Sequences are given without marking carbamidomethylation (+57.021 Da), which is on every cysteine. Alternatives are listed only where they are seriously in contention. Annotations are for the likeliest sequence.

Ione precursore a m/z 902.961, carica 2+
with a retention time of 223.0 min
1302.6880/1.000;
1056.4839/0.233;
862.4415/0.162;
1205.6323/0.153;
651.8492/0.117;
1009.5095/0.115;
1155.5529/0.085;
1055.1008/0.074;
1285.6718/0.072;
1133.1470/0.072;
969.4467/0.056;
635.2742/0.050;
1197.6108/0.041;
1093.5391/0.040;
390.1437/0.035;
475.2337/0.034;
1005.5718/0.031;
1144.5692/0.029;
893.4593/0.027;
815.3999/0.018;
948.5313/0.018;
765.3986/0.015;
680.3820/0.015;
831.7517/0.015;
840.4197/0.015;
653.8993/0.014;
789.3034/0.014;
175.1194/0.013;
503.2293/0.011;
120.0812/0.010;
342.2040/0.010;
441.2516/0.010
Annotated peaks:
mz,ion
120.08,imm. F
175.12,y_1
390.14,b_4
441.25,internal PPVF
475.23,a_5
503.23,b_5
635.27,y_5-NH3
651.85,y_11^2
765.40,y_6
862.44,y_7
1009.51,y_8
1205.63,y_10
1285.67,y_11-NH3
1302.69,y_11
Assignment: M(+15.99)QGGLPPVFPLW(+31.99)TSAR (unlikely, 35%)
Measured neutral mass: 1803.907 Da

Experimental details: Species listed for the study: Homo sapiens and Toxoplasma gondii RH. Conditions of this sample: strain: RH AP2XII-1 mAID / AP2XI-2 mAID; material: infected human foreskin fibroblast cells; genotype: AP2XII-1 and AP2XI-2 conditional double knockdown (auxin-inducible degron); treatment: indole-3-acetic acid (AP2 depletion); time: 48 h; medium: DMEM with 10% fetal bovine serum. Enzyme used for proteolysis: trypsin. For these measurements the instrument was Q Exactive HF.